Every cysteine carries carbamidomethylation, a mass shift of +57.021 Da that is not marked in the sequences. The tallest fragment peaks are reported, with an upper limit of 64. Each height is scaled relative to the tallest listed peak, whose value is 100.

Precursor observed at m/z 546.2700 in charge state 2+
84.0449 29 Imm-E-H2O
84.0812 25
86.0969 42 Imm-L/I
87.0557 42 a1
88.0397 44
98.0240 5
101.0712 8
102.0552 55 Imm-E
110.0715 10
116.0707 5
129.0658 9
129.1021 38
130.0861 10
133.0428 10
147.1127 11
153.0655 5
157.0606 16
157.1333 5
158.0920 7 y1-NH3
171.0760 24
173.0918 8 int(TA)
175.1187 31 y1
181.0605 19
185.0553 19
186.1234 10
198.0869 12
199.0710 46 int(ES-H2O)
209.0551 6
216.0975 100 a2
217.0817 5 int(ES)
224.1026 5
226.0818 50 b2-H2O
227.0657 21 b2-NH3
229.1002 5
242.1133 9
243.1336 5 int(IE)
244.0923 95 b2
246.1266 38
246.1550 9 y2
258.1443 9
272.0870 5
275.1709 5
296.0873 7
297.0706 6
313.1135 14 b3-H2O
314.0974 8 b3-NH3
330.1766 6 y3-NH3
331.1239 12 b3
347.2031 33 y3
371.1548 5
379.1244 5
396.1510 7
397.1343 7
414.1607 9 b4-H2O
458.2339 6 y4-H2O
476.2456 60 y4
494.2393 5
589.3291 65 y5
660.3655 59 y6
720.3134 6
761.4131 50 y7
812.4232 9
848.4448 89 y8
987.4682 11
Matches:
  NESTAIETAR | 99%
Modifications: none | Theoretical neutral mass: 1090.5255 Da | Bonds covered: 8 of 9 | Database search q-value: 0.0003 | Neutral mass: 1090.525 Da

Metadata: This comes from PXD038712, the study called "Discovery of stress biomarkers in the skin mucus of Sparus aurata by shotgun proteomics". Sample species: Sparus aurata. Recorded for this sample: material: skin mucus; treatment: hypoxia. The protein sample was treated with trypsin for digestion. The spectra were recorded on Q Exactive.